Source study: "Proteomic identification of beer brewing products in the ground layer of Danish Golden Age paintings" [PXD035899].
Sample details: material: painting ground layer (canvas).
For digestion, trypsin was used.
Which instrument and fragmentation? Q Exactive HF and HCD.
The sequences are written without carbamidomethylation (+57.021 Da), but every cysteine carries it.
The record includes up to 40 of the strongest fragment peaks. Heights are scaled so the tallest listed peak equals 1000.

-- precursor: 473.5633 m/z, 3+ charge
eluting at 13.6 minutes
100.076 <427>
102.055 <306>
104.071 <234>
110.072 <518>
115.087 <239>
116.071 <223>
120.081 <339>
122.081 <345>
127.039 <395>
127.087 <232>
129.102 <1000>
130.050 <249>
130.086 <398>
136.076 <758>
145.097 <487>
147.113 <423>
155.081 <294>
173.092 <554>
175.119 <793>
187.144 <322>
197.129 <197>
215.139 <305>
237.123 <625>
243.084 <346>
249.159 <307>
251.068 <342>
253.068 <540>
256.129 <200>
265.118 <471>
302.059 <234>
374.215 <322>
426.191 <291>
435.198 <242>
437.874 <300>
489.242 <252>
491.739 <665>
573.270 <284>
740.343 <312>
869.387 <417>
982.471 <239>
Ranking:
1) ATTYIENHDQAR | 99%
Mods: none
Chemical formula: C59H91N19O22
Calculated monoisotopic mass: 1417.6586 Da
Share of listed intensity explained: 52%
Bond coverage: 8 of 11
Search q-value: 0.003
Observed mass: 1417.668 Da
Order not fixed by the main ion series: A1-T2, N7-H8, Q10-A11
Matched peaks:
100.076 <427> [?]
102.055 <306> [E immonium]
104.071 <234> [?]
110.072 <518> [H immonium]
115.087 <239> [?]
116.071 <223> [?]
120.081 <339> [?]
122.081 <345> [?]
127.039 <395> [?]
127.087 <232> [?]
129.102 <1000> [?]
130.050 <249> [?]
130.086 <398> [?]
136.076 <758> [Y immonium]
145.097 <487> [a2]
147.113 <423> [?]
155.081 <294> [b2-H2O]
173.092 <554> [b2]
175.119 <793> [y1]
187.144 <322> [?]
197.129 <197> [?]
215.139 <305> [?]
237.123 <625> [TY-CO internal]
243.084 <346> [?]
249.159 <307> [?]
251.068 <342> [?]
253.068 <540> [?]
256.129 <200> [b3-H2O]
265.118 <471> [TY internal]
302.059 <234> [?]
374.215 <322> [y3]
426.191 <291> [y7-H2O++]
435.198 <242> [y7++]
437.874 <300> [?]
489.242 <252> [y4]
491.739 <665> [y8++]
573.270 <284> [y9++]
740.343 <312> [y6]
869.387 <417> [y7]
982.471 <239> [y8]